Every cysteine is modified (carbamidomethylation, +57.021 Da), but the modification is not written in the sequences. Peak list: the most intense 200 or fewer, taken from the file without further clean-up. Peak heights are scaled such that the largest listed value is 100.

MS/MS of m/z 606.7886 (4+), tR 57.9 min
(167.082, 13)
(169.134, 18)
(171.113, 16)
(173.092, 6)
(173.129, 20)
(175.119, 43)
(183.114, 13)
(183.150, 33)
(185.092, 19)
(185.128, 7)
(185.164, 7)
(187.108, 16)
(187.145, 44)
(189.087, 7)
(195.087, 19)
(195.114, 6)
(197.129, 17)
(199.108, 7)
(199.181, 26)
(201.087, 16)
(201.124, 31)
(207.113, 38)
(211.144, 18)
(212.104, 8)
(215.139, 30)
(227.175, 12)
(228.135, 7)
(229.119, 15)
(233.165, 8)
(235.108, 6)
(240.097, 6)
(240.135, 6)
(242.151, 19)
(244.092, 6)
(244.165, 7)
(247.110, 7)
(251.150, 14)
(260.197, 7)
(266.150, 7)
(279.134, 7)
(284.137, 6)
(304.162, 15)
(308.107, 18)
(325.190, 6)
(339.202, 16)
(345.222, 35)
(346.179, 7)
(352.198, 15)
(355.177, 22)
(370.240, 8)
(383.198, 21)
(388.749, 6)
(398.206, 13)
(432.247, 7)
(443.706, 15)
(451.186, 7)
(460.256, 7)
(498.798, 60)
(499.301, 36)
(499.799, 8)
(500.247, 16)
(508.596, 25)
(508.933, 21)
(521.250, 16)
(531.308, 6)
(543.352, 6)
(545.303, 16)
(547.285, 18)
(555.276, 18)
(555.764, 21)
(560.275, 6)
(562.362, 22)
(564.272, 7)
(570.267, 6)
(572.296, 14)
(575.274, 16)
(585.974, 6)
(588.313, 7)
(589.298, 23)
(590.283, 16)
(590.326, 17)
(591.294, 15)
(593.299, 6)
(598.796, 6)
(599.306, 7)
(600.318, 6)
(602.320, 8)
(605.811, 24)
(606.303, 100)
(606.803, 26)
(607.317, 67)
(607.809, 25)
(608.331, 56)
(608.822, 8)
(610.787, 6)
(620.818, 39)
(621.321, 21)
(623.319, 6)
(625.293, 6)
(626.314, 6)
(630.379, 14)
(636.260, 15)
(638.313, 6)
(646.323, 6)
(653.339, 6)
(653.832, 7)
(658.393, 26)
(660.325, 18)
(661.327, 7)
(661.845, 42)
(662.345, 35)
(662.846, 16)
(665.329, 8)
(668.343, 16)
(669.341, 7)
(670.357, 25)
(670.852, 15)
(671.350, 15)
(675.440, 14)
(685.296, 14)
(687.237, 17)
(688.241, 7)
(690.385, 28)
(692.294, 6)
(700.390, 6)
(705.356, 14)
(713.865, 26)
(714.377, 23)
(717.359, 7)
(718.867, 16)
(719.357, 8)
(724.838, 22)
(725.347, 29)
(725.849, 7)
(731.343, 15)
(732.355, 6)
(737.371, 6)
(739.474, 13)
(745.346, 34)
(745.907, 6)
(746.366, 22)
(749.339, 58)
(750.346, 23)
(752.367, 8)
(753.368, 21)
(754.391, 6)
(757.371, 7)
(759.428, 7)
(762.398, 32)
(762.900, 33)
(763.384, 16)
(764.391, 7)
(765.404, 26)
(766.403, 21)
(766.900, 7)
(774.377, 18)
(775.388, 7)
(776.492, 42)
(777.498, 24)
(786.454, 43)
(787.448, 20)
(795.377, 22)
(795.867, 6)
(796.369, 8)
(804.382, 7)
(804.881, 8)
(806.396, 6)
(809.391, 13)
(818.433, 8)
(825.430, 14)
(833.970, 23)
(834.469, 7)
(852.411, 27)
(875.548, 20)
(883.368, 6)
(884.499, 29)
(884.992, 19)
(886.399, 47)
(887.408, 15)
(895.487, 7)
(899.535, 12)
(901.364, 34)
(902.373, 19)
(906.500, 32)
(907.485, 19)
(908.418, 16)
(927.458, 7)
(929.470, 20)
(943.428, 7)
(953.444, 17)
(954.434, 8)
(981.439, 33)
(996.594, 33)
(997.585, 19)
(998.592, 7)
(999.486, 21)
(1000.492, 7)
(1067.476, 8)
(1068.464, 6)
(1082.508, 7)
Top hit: TLHW(+31.99)DTDPSVLQLHSDSDLGR - 85%
Calculated monoisotopic mass: 2423.1353 Da
Neutral mass: 2423.125 Da
Fragment assignments: 175.119 = y1, 187.145 = a2, 197.129 = b2-H2O, 215.139 = b2, 345.222 = y3, 352.198 = b3, 443.706 = y8++, 451.186 = b7++, 460.256 = y4, 500.247 = y9++, 508.596 = y14+++, 508.933 = y14+++ isotope, 547.285 = y5, 555.276 = y10-H2O++, 555.764 = y10-NH3++, 564.272 = y10++, 570.267 = b4, 620.818 = y11++, 621.321 = y11++ isotope, 661.845 = y12-NH3++, 662.345 = y12-NH3++ isotope, 662.846 = y12-NH3++ 2nd isotope, 670.357 = y12++, 685.296 = b5, 705.356 = y13-NH3++, 713.865 = y13++, 731.343 = y7-H2O, 749.339 = y7, 750.346 = y7 isotope, 762.398 = y14++, 762.900 = y14++ isotope, 883.368 = b7-H2O, 886.399 = y8, 887.408 = y8 isotope, 901.364 = b7, 902.373 = b7 isotope, 999.486 = y9, 1000.492 = y9 isotope

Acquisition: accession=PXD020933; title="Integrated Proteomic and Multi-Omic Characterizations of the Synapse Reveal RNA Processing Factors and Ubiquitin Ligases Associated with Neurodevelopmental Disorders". Species in the dataset: Homo sapiens and Mus musculus. Recorded for this sample: strain: hiPSC-derived induced neurons; material: induced neurons; time: 3 weeks; extract: postsynaptic density fraction. Proteolytic enzyme: trypsin. How were the spectra acquired? On Q Exactive, using HCD.